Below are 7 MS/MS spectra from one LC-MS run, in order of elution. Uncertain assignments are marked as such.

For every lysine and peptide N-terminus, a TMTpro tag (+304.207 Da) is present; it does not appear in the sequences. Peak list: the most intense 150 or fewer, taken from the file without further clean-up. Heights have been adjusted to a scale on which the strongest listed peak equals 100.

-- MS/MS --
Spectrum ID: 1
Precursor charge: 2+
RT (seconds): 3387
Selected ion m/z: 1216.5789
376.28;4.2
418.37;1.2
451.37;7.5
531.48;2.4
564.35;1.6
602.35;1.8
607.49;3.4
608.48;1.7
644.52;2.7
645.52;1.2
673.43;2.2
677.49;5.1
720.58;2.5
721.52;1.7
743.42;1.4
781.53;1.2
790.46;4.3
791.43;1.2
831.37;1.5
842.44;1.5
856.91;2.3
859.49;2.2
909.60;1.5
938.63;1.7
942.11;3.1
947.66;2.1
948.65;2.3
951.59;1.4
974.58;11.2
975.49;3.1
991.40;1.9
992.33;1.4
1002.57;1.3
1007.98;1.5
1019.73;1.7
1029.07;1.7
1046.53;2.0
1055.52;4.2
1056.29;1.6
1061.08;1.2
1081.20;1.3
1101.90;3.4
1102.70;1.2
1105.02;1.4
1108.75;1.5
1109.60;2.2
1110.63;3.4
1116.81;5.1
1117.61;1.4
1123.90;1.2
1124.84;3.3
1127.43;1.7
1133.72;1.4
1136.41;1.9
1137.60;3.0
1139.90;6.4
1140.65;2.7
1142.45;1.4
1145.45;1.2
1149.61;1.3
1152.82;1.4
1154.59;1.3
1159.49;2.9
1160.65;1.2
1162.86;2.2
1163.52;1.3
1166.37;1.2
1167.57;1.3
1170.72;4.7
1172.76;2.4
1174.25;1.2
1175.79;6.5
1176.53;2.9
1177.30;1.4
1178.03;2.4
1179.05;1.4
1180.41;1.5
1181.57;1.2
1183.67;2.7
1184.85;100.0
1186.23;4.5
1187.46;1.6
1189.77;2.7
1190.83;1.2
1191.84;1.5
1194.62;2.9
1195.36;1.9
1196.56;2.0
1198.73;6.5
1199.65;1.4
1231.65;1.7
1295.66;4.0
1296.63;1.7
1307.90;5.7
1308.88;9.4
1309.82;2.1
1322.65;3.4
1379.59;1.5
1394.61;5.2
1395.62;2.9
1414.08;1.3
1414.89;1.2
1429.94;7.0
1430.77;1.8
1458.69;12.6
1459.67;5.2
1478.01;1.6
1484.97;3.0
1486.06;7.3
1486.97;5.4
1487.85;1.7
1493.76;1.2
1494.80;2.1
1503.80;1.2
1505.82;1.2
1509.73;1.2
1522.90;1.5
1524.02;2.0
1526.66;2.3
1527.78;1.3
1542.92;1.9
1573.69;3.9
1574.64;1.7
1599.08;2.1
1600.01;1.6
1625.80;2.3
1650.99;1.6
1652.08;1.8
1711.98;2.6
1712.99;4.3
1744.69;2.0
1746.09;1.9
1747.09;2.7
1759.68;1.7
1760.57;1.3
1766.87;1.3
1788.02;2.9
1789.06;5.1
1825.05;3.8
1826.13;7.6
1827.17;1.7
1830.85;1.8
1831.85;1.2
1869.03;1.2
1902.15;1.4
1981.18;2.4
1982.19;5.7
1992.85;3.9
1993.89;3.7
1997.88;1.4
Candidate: APEAWDYGQGFVNEEM(ox)IR - good, 90%
Peak labels: y(9) (1110.63), y(11) (1295.66), y(12) (1458.69), y(13) (1573.69), b(1) (376.28), b(4) (673.43), b(5) (859.49), b(6) (974.58), b(7) (1137.60), b(8) (1194.62), b(9) (1322.65), b(11) (1526.66), b(12) (1625.80), y(6)-NH3 (790.46), b(8)-H2O (1176.53), a(7) (1109.60), y(6)-NH3 isotope (791.43), b(6) isotope (975.49), y(11) isotope (1296.63), y(12) isotope (1459.67), b(11) isotope (1527.78), y(13) isotope (1574.64)

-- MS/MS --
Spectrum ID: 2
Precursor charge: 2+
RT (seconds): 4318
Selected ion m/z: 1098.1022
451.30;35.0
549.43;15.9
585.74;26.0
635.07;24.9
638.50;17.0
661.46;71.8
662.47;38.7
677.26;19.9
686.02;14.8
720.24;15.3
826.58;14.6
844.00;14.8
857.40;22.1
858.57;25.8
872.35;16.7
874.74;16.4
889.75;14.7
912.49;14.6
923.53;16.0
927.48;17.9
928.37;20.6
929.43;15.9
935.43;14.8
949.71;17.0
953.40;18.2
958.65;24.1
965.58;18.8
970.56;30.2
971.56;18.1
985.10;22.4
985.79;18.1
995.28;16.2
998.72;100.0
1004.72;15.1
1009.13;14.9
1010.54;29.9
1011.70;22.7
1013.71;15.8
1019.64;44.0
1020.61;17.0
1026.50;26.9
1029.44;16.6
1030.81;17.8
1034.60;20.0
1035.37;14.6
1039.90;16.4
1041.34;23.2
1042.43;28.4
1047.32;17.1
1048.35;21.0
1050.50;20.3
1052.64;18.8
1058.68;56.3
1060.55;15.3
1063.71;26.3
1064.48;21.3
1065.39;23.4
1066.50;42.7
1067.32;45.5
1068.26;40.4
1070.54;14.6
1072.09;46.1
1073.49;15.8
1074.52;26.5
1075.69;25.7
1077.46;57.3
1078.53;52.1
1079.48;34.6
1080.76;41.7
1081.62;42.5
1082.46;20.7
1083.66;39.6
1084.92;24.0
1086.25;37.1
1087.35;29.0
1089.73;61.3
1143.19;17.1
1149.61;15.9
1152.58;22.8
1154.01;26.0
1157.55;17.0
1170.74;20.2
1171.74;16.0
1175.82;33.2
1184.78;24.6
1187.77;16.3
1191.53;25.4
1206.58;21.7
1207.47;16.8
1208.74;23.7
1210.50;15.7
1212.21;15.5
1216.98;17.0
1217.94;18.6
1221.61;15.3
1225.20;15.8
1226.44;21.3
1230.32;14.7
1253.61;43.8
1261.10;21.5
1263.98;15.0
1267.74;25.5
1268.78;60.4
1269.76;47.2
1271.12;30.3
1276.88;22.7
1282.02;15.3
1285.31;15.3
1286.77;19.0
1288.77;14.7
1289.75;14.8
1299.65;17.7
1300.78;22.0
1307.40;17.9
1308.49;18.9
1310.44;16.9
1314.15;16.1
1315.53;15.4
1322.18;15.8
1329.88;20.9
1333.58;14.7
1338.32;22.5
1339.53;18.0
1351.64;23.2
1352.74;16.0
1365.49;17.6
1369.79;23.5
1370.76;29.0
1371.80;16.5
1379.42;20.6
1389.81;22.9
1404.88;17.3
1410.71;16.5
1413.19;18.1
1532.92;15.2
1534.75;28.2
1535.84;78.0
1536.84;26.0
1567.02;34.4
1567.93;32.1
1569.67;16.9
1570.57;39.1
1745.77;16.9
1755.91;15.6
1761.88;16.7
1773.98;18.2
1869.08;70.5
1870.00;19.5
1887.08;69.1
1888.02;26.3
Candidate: IQDPVLQAVTSQTSLPGH - good, 90%
Peak labels: y(8) (826.58), y(9) (927.48), y(10) (1026.50), y(11)++ (549.43), y(15) (1534.75), b(3) (661.46), b(5) (857.40), b(6) (970.56), b(9) (1268.78), b(10) (1369.79), b(7)-H2O (1080.76), b(7)-NH3 (1081.62), b(8)-NH3 (1152.58), b(14)-NH3 (1755.91), b(3) isotope (662.47), b(6) isotope (971.56), b(7)-NH3 isotope (1082.46), b(9) isotope (1269.76)

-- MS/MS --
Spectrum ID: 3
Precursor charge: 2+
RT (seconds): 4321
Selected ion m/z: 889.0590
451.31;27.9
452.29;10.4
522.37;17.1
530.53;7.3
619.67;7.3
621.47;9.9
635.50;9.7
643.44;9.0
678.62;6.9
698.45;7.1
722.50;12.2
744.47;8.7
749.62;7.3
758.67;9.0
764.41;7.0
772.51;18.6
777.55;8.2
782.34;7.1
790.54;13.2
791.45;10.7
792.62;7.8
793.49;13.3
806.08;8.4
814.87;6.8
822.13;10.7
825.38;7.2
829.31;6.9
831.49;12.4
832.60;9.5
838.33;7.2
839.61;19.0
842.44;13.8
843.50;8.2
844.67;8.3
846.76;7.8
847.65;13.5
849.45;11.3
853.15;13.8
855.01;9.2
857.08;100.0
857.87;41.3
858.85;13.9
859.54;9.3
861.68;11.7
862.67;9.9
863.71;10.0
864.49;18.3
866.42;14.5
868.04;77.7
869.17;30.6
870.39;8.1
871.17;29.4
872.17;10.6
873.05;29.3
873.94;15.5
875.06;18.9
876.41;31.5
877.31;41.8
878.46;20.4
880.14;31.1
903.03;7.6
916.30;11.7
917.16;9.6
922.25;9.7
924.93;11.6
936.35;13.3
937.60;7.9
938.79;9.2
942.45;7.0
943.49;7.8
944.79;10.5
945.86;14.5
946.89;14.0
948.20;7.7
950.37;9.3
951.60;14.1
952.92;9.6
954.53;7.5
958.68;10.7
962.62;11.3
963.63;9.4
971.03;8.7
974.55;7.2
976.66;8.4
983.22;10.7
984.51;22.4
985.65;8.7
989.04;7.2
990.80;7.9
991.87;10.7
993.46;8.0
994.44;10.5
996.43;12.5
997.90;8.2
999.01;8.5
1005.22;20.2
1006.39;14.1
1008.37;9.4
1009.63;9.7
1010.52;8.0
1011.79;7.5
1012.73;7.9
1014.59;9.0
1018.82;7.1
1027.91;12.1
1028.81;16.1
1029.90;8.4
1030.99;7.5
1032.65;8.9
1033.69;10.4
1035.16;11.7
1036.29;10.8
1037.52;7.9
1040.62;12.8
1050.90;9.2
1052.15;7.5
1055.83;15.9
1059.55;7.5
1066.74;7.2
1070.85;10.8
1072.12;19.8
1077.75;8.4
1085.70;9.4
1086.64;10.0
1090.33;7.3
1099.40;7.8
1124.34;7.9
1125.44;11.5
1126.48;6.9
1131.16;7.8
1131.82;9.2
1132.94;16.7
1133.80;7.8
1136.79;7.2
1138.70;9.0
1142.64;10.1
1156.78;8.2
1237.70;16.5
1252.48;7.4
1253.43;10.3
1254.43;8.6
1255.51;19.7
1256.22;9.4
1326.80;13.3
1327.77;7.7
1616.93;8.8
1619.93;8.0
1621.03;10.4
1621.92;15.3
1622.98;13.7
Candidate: GPALELVATVAK - good, 90%
Peak labels: y(1) (451.31), y(2) (522.37), y(3) (621.47), y(4) (722.50), y(5) (793.49), b(4) (643.44), b(5) (772.51), b(7) (984.51), b(9) (1156.78), b(11) (1326.80), b(9)-H2O (1138.70), b(10)-H2O (1237.70), a(5) (744.47), precursor-H2O++ (880.14), y(1) isotope (452.29), b(7) isotope (985.65), b(11) isotope (1327.77)

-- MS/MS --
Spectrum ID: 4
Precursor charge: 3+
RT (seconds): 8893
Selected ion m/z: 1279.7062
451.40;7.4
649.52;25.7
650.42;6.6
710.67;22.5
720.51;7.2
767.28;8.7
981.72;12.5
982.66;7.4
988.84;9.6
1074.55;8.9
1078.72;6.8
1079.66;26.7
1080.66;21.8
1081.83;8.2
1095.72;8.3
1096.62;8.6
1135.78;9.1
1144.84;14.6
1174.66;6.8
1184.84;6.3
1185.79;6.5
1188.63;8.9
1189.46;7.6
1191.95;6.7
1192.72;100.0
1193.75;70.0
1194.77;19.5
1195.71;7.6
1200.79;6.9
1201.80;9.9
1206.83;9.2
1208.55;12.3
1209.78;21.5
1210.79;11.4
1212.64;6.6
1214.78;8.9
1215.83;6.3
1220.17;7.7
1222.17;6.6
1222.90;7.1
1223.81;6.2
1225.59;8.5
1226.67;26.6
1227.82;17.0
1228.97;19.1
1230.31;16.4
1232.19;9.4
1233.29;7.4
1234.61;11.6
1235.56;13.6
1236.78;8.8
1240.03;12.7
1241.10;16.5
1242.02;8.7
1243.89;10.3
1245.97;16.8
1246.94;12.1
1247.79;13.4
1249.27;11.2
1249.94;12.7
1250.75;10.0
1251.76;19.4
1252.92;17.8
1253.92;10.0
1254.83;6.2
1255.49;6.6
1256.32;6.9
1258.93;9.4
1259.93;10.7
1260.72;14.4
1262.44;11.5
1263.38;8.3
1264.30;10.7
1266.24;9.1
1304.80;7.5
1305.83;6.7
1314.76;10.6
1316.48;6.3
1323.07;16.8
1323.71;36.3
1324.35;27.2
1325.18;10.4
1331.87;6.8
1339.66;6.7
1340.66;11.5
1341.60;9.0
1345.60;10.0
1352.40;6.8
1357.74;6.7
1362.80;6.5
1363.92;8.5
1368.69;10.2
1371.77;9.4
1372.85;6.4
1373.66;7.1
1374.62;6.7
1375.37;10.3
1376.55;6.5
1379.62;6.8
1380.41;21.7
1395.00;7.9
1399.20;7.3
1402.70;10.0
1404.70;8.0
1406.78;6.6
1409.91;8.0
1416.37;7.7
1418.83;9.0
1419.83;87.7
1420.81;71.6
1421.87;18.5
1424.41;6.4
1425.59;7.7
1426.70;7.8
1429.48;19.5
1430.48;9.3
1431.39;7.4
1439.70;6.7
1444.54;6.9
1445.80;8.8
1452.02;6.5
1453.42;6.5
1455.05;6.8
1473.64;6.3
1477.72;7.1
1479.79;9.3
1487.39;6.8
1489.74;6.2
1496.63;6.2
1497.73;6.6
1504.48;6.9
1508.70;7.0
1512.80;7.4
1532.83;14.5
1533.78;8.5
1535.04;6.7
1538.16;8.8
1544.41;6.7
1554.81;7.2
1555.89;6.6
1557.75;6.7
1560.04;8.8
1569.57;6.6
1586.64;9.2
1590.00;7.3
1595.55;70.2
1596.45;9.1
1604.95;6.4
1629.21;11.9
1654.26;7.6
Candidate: DVGFGSLVIPGGSVASNLATSALPAGNVFNAPTK - good, 90%
Peak labels: y(1) (451.40), y(3) (649.52), y(4) (720.51), y(6) (981.72), y(7) (1080.66), y(8) (1194.77), y(9) (1251.76), y(11) (1419.83), y(12) (1532.83), y(17)++ (988.84), y(25)++ (1323.71), y(27)++ (1429.48), b(8) (1079.66), b(9) (1192.72), b(14) (1590.00), b(23)++ (1209.78), y(10)-H2O (1304.80), b(24)-H2O++ (1249.27), y(3) isotope (650.42), y(6) isotope (982.66), y(7) isotope (1081.83), b(9) isotope (1193.75), y(8) isotope (1195.71), y(9) isotope (1252.92), y(11) isotope (1420.81), y(12) isotope (1533.78)

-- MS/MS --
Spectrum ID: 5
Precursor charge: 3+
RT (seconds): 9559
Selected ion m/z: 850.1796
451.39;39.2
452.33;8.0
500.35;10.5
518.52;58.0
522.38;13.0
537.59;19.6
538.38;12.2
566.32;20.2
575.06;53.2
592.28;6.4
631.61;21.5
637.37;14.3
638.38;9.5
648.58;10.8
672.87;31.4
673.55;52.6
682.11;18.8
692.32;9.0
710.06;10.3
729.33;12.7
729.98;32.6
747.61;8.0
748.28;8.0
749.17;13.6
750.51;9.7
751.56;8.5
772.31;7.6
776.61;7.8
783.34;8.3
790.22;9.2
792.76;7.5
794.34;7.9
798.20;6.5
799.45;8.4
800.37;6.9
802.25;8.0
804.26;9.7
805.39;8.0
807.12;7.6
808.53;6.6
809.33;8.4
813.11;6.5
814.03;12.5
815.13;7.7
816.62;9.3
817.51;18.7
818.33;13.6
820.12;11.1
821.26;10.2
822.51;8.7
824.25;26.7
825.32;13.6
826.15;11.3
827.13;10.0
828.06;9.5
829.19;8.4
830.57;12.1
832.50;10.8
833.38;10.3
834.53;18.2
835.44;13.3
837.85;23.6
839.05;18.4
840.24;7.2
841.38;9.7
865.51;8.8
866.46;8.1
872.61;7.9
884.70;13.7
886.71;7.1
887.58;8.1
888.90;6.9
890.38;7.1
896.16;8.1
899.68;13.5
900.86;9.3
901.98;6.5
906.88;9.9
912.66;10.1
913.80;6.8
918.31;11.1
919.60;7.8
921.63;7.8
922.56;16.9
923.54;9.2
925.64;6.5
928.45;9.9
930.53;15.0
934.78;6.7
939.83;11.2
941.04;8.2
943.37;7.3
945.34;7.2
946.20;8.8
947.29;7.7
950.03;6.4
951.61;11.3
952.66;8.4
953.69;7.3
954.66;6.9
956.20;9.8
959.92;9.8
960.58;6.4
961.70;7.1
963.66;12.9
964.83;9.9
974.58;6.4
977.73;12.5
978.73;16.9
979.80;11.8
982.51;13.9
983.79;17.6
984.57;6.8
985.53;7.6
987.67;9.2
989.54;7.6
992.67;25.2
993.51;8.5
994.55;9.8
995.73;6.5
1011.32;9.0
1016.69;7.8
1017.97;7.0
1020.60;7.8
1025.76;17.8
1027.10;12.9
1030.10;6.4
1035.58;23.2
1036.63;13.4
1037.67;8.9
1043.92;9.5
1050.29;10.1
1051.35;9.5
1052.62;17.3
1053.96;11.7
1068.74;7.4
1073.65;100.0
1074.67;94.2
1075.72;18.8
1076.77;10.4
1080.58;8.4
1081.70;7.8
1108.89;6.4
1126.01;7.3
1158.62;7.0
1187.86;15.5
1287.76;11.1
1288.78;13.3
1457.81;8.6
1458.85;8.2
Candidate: WTTTALGLLTIPIIIHPIDR - good, 90%
Peak labels: y(4) (500.35), y(5) (637.37), y(6) (750.51), y(9) (1073.65), y(11) (1287.76), b(2) (592.28), b(4) (794.34), b(5) (865.51), b(7) (1035.58), b(8)++ (575.06), b(10)++ (682.11), b(19)++ (1187.86), b(6)-H2O (960.58), b(10)-H2O++ (672.87), b(7)++ or y(14)-H2O+++ (518.52), b(7) isotope (1036.63)

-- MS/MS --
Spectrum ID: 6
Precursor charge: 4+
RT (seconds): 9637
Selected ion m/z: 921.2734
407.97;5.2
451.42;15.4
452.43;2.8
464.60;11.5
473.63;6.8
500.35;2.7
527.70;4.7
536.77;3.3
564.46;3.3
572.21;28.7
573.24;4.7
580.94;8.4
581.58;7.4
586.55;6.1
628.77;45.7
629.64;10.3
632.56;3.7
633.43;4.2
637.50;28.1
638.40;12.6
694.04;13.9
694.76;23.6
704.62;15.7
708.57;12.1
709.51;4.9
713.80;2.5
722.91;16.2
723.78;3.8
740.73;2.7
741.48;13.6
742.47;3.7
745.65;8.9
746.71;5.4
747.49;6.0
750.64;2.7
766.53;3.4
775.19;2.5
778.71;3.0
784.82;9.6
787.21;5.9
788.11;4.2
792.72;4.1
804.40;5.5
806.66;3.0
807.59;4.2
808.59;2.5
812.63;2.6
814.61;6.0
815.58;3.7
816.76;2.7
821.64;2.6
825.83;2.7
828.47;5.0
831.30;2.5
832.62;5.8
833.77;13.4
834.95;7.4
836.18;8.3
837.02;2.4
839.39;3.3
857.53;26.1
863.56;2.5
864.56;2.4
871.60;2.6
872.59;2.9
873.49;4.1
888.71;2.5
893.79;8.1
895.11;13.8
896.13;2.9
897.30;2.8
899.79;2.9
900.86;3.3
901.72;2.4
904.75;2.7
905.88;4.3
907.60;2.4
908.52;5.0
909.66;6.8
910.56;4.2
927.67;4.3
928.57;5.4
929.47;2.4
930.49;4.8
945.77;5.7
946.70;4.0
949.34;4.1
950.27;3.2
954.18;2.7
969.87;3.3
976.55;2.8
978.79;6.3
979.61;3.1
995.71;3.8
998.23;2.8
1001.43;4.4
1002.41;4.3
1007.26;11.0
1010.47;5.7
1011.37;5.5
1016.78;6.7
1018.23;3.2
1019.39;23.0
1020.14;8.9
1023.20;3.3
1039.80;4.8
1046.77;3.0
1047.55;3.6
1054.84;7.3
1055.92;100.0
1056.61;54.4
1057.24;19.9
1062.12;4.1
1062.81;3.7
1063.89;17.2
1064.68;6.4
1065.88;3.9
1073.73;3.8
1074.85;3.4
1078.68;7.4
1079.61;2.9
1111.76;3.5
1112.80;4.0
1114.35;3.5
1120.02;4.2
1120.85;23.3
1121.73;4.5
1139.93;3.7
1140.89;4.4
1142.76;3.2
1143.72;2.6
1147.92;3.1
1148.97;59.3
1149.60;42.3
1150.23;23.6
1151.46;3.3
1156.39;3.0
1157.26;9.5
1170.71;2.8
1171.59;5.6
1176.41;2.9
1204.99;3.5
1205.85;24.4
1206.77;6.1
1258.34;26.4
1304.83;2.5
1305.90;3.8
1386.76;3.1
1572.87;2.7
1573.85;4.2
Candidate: TILLSIQSLLGEPNIDSPLNTHAAELWK - firm, 99%
Peak labels: y(1) (451.42), y(2) (637.50), y(13)++ (893.79), y(15)++ (1007.26), y(16)++ (1055.92), y(18)++ (1148.97), b(3) (632.56), b(4) (745.65), b(5) (832.62), b(6) (945.77), b(7) (1073.73), b(8)++ (580.94), b(10)++ (694.04), b(12) (1572.87), b(7)-NH3 (1056.61), y(1) isotope (452.43), y(2) isotope (638.40), b(4) isotope (746.71), b(6) isotope (946.70)

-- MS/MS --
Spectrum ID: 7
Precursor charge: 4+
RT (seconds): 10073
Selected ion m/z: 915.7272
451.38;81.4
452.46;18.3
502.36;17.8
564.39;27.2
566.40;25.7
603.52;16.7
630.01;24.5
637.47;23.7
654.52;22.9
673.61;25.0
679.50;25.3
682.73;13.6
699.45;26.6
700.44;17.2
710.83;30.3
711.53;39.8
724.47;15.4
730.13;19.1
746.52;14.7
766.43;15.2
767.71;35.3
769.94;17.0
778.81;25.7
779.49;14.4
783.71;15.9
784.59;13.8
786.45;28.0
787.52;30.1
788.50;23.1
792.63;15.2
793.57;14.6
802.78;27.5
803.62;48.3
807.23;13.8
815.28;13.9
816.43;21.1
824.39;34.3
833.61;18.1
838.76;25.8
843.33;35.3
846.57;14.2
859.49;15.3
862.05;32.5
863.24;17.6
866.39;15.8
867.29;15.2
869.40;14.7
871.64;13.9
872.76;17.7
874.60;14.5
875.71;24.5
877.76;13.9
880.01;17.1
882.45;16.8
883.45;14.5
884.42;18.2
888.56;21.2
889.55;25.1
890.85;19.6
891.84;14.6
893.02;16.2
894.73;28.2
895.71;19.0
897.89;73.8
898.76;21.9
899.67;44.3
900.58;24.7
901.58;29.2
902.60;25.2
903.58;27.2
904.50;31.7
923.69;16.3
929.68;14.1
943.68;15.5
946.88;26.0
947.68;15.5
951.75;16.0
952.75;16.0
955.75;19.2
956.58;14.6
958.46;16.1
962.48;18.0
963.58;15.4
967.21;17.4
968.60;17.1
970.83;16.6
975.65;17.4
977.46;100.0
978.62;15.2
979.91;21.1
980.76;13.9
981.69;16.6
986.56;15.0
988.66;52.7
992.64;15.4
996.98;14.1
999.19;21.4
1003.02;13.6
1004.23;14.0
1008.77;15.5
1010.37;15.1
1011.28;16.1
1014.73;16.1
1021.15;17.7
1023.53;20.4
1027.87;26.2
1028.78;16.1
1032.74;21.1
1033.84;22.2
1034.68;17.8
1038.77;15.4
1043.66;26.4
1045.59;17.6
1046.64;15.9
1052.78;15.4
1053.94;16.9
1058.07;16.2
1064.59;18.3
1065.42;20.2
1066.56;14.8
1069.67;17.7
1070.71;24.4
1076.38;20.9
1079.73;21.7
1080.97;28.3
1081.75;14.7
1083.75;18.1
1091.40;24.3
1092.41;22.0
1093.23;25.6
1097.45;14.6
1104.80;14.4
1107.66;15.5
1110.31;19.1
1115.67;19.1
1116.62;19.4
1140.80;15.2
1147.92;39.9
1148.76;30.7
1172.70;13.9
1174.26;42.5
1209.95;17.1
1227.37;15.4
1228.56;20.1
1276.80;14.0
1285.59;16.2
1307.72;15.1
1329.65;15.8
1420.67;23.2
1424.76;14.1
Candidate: STNLLAAETASLEEQLQGWGEVMLM(ox)ADK - fair, 75% or STNLLAAETASLEEQLQGWGEVM(ox)LMADK - speculative, 20%
The peaks do not settle the modification site.
Peak labels under the best match: y(1) (451.38), y(2) (566.40), y(3) (637.47), y(13)++ (899.67), b(5) (833.61), b(6) (904.50), b(7) (975.65), b(8) (1104.80), b(10) (1276.80), b(16)++ (988.66), b(17)++ (1052.78), b(19)++ (1174.26), y(1) isotope (452.46)

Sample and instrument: Sample from Homo sapiens. Recorded for this sample: strain: HEK293T; material: cultured cells; extract: AHA-labelled newly synthesized proteins, streptavidin enrichment. enzyme=trypsin. How were the spectra acquired? On Orbitrap Fusion Lumos, using CID. The fragment scans are low resolution (about ±0.5 m/z).